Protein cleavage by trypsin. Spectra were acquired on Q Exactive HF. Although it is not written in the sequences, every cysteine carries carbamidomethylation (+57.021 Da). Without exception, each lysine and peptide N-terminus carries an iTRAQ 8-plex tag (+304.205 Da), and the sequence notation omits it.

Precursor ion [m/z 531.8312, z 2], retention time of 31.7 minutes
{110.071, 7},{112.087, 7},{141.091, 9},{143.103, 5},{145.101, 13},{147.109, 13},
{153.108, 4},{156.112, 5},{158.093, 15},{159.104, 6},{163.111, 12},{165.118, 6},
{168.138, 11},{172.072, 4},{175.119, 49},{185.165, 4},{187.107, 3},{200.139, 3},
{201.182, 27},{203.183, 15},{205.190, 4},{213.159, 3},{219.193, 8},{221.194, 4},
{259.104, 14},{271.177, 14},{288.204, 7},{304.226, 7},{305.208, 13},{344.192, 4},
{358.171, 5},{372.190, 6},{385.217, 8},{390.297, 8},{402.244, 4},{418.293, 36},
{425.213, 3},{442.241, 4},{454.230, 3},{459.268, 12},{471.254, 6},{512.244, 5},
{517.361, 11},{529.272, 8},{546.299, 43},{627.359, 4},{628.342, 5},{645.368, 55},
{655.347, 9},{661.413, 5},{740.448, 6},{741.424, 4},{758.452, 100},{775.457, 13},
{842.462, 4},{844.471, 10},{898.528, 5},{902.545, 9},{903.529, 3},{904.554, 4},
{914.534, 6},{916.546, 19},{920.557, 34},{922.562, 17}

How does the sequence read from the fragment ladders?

The precursor at m/z 531.8312, charge 2+, has a neutral mass of 1061.648 Da.

y series, read from the C-terminus, beginning at water plus a proton (19.018):
y1 175.119: +156.101 = R
y2 288.204: +113.085 = L/I
y3 402.244: +114.040 = N
y4 459.268: +57.024 = G
y5 546.299: +87.031 = S
y6 645.368: +99.069 = V
Taking the last y ion from MH+ leaves 417.29 = L/I with the terminal +304.21

b ions, from the N-terminus, starting at a proton (1.007):
b1 418.293: +417.286 = L/I with the terminal +304.21
b2 517.361: +99.068 = V
b4 661.413: +144.052 = perhaps G + S (order unknown)
b5 775.457: +114.044 = N
Last b -> MH+ - H2O (whole peptide): 269.19 = perhaps L/I + R (order unknown)

Peptide match IVSGNLR; calc. mass 1061.650 Da. The ladders do not distinguish L from I.

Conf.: 99%
Matched peaks: 175.12 = y1, 288.20 = y2, 402.24 = y3, 459.27 = y4, 546.30 = y5, 645.37 = y6, 418.29 = b1, 517.36 = b2, 661.41 = b4, 775.46 = b5, 158.09 = y1-17, 271.18 = y2-17, 385.22 = y3-17, 442.24 = y4-17, 529.27 = y5-17, 627.36 = y6-18, 628.34 = y6-17, 390.30 = a1, 259.10 = int. SGN, 358.17 = int. VSGN, 112.09 = immonium R-17